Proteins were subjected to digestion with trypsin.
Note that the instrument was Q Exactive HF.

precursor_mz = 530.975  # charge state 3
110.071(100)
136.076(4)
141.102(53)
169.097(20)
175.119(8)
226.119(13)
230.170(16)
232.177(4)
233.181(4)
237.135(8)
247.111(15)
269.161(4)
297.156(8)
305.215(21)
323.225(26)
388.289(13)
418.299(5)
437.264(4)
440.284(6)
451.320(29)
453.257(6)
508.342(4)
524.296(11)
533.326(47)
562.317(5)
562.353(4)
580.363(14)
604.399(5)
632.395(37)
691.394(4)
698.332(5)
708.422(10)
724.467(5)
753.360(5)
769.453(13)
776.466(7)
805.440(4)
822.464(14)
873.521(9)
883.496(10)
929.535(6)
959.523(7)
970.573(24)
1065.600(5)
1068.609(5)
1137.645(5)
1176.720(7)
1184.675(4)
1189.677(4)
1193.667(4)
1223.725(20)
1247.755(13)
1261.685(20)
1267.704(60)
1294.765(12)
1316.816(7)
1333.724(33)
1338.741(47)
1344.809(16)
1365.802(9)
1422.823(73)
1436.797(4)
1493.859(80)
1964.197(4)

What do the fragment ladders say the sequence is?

The precursor has m/z 530.975 and charge 3+, which gives a neutral mass of 1589.903 Da.

Reading the y ions from the C-terminus, with water plus a proton (19.018) as the start:
y1 451.320: +432.302 = K(+304.21)
y2 580.363: +129.043 = E
y3 708.422: +128.059 = Q
y4 822.464: +114.042 = N
y5 959.523: +137.059 = H
Last y ion to whole peptide (MH+): 631.39 = a gap that this step does not resolve

For the b series, read from the N-terminus and start from a proton (1.007):
b1 418.299: +417.292 = L/I with the terminal +304.21
b2 533.326: +115.027 = D
b3 632.395: +99.069 = V
b4 769.453: +137.058 = H
b5 883.496: +114.043 = N
The whole peptide (MH+ - H2O) lies 689.40 above the last b ion, matching a gap that this step does not resolve

The peptide assignment is (tmtpro)-LDVHNQEK(tmtpro), for which the calculated mass is 1589.902 Da. Caveat: nothing in these steps tells L from I.

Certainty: almost certain
Peak assignments: y(1) = 451.32, y(2) = 580.36, y(3) = 708.42, y(4) = 822.46, y(5) = 959.52, b(1) = 418.30, b(2) = 533.33, b(3) = 632.40, b(4) = 769.45, b(5) = 883.50, y(2)-H2O = 562.35, y(3)-NH3 = 691.39, y(4)-NH3 = 805.44, a(3) = 604.40, imm H = 110.07, intact tag = 305.22